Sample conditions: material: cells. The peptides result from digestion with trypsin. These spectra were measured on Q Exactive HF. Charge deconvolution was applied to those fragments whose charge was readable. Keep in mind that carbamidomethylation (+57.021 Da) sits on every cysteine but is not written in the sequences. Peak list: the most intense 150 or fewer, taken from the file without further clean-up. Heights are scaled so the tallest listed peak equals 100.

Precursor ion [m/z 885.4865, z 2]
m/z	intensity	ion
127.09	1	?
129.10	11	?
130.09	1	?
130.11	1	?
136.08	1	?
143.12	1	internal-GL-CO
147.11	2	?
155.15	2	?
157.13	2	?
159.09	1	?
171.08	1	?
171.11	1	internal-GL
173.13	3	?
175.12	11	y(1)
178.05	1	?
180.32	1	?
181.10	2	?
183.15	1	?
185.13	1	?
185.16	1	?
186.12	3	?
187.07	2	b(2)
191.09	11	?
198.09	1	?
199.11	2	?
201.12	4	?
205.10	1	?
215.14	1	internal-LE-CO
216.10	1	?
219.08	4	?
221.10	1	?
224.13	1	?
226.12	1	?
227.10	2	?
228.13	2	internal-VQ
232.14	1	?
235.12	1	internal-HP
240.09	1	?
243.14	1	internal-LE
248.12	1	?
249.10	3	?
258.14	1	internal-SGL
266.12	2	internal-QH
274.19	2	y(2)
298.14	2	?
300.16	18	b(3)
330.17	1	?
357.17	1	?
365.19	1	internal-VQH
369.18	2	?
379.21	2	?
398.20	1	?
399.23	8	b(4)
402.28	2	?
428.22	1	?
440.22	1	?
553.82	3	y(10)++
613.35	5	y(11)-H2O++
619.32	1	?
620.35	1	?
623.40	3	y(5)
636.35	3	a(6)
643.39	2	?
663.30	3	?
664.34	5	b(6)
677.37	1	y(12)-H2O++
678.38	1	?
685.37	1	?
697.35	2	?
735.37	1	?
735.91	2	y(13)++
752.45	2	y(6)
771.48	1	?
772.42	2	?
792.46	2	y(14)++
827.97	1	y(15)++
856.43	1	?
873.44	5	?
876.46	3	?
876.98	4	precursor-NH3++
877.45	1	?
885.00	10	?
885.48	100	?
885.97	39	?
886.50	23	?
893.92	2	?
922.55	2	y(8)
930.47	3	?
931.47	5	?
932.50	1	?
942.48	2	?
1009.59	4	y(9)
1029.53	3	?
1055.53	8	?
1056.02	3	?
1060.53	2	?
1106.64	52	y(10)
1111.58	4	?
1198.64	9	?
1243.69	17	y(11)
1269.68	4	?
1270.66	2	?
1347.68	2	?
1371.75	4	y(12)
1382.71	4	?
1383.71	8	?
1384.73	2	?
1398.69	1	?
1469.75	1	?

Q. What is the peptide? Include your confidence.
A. DALVQHPSGLEHLVVR
ID confidence: 0.99

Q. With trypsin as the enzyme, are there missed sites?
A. None present.

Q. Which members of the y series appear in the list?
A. y1, y2, y5, y6, y8, y9, y10, y11, y12, y13, y14 and y15.

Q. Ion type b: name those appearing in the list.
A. b2, b3, b4 and b6.